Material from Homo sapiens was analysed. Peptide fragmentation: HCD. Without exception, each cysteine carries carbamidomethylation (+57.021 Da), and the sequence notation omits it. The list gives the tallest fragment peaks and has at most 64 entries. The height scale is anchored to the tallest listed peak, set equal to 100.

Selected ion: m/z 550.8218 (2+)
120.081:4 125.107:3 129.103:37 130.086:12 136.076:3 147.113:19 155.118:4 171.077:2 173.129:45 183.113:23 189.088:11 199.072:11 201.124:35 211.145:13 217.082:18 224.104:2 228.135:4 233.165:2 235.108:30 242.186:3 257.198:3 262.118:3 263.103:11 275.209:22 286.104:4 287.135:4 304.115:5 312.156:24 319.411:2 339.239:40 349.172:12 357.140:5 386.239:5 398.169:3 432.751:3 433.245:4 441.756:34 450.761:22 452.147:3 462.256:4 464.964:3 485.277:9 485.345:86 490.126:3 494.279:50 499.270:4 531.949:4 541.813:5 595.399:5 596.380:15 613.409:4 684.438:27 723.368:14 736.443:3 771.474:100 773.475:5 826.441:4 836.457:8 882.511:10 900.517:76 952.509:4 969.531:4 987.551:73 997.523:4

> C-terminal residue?
K, lysine.

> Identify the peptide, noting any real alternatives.
LSESAQPLKK
P(correct): 99%

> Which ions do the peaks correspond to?
y1+ = 147.11, y2+ = 275.21, y4+ = 485.35, y5+ = 613.41, y6+ = 684.44, y7+ = 771.47, y7++ = 386.24, y8+ = 900.52, y8++ = 450.76, y9+ = 987.55, y9++ = 494.28, b2+ = 201.12, b8+ = 826.44, y1-H2O+ = 129.10, y1-NH3+ = 130.09, y2-H2O+ = 257.20, y5-NH3+ = 596.38, y8-H2O+ = 882.51, y8-H2O++ = 441.76, y9-H2O+ = 969.53, y9-H2O++ = 485.28, b2-H2O+ = 183.11, b3-H2O+ = 312.16, a2+ = 173.13, precursor-H2O++ = 541.81, int SE-CO = 189.09, int SE-H2O = 199.07, int PL = 211.15, int SE = 217.08, int LK = 242.19, int SES-H2O = 286.10, int SAQ = 287.14, int SES = 304.12, int PLK = 339.24
Likely co-fragmented peptide: DFINFISDK (2+), giving b2+ = 263.10, y3+ = 349.17, y4+ = 462.26, y6+ = 723.37, y7+ = 836.46